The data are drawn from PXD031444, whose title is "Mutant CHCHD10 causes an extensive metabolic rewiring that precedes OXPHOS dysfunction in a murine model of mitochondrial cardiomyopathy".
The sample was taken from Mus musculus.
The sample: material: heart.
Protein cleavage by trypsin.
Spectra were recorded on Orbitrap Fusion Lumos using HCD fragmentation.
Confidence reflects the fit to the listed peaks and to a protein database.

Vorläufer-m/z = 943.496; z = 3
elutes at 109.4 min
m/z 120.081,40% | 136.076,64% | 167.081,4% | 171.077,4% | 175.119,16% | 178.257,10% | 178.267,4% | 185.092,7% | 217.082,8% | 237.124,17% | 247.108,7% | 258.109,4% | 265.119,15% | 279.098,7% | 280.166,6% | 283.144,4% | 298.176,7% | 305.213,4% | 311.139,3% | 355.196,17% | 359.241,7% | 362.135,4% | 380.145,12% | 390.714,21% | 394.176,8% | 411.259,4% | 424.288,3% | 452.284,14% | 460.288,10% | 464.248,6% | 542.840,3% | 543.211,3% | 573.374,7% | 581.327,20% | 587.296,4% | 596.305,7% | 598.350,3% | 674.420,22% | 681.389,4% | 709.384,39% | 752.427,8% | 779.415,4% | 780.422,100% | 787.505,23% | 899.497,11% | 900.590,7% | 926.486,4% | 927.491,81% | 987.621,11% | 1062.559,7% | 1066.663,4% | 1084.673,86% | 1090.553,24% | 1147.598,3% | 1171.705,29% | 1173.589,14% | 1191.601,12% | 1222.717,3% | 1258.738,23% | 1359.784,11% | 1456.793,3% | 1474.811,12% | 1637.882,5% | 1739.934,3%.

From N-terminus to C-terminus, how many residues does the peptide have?
It contains 22 residues.

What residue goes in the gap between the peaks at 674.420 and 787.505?
They sit 113.085 apart, and that matches leucine or isoleucine (L/I) (residue mass 113.084).

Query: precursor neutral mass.
2827.466 Da, i.e. (m/z − 1.00728) × 3.

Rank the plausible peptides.
[+304.2071]-FEQAFYTYDTSSPSILTLTAIR, probability 0.99

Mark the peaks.
120.081 is imm(F), 136.076 is imm(Y), 167.081 is int. SP-H2O, 175.119 is y1, 185.092 is int. SP, 217.082 is int. DT, 237.124 is int. YT-CO, 247.108 is int. YT-H2O, 258.109 is int. EQ, 265.119 is int. YT, 279.098 is int. YD, 280.166 is int. PSI-H2O, 283.144 is int. FY-CO, 298.176 is int. PSI, 305.213 is intact tag, 311.139 is int. FY, 359.241 is y3, 362.135 is int. TYD-H2O, 380.145 is int. TYD, 411.259 is int. PSIL, 424.288 is a1, 452.284 is b1, 460.288 is y4, 542.840 is y10++, 543.211 is int. YTYD, 573.374 is y5, 581.327 is b2, 674.420 is y6, 681.389 is a3, 709.384 is b3, 752.427 is a4, 780.422 is b4, 787.505 is y7, 899.497 is a5, 900.590 is y8, 927.491 is b5, 987.621 is y9, 1062.559 is a6, 1066.663 is y10-H2O, 1084.673 is y10, 1090.553 is b6, 1171.705 is y11, 1173.589 is b7-H2O, 1191.601 is b7, 1258.738 is y12, 1359.784 is y13, 1456.793 is y14-H2O, 1474.811 is y14, 1637.882 is y15

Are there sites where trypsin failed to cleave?
Zero missed sites.

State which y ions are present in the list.
y1, y3, y4, y5, y6, y7, y8, y9, y10, y11, y12, y13, y14 and y15.

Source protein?
BOS complex subunit NOMO1 (Nomo1, Q6GQT9), residues 636 to 657.